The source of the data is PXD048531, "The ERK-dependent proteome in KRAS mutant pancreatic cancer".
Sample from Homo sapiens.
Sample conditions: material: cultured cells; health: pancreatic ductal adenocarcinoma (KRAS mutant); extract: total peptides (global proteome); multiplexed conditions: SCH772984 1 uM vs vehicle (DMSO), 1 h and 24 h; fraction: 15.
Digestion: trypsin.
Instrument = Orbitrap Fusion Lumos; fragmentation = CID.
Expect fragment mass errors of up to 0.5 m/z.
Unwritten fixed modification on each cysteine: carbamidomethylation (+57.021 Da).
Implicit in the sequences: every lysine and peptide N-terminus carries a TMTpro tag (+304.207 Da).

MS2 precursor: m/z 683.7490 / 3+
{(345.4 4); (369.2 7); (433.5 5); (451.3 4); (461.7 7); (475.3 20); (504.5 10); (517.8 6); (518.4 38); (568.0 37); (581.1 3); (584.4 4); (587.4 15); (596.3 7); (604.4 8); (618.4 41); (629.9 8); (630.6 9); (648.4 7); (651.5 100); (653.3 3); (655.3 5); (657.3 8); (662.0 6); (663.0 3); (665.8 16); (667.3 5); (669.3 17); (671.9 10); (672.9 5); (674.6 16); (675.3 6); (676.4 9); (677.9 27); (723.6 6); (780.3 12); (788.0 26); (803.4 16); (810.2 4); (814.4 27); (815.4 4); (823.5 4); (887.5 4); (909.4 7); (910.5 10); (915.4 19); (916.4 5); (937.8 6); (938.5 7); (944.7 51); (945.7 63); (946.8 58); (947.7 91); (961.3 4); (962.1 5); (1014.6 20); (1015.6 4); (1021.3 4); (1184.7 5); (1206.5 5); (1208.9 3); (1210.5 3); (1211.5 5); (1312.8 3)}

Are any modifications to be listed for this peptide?
No.

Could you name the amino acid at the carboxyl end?
Arginine, written R.

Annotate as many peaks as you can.
475.3 [y4], 604.4 [y5 +E], 814.4 [y7 +PI], 915.4 [y8 +T], 1014.6 [y9 +V], 1184.7 [y11 +GI], 1312.8 [y12 +Q], 657.3 [y12 2+], 369.2 [b1 2+ +K], 433.5 [b2 2+ +Q], 518.4 [b4 2+ +GI], 568.0 [b5 2+ +V], 618.4 [b6 2+ +T], 723.6 [b8 2+ +PI], 788.0 [b9 2+ +E], 823.5 [b10 2+ +A], 887.5 [b11 2+ +Q], 587.4 [y5-NH3], 677.9 [prec-H2O 3+], 815.4 [y7 isotope], 916.4 [y8 isotope], 1015.6 [y9 isotope]

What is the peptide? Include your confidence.
KQGIVTPIEAQTR
P(correct): 99%
Alternative assignments: none

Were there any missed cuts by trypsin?
1 missed, following K1.